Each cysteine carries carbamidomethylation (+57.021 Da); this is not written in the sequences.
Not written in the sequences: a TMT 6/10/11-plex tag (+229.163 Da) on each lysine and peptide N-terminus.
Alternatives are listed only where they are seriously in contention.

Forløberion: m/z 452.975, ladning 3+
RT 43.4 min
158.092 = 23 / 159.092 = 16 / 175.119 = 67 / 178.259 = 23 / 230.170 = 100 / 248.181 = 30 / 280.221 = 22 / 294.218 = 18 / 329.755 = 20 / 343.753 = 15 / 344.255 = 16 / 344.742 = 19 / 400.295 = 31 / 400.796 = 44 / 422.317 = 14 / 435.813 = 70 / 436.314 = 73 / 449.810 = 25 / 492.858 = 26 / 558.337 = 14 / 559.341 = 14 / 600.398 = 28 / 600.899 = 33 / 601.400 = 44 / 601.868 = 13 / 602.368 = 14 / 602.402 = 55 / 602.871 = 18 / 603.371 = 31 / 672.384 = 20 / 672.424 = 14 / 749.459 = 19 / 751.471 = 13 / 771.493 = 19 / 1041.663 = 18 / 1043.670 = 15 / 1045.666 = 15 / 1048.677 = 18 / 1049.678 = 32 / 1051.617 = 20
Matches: {"KVLAIQAR": 0.99}
Modified residues: only the fixed ones | Chemical formula: C56[13C]8H115N15[15N]2O14 | Intensity explained: 37% | Bond coverage: 5 of 7 | Species: Cricetulus griseus
Peaks accounted for:
158.092 y1-NH3
175.119 y1
230.170 tag ion
294.218 b1++
343.753 b2++
400.295 b3++
435.813 b4++
436.314 b4++ 13C
558.337 y5

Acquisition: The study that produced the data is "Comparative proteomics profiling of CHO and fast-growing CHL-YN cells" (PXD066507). The sample material stems from Cricetulus griseus. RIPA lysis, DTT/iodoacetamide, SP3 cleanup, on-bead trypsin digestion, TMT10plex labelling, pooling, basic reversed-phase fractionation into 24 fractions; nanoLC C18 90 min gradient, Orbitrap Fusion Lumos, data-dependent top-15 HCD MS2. The sample: tmt channels: CHO-K1-IgG cells, CHL-YN-IgG cells, lung tissue (triplicates); fraction: 23. Cleaved with trypsin. Acquisition details: instrument Orbitrap Fusion Lumos, fragmentation HCD.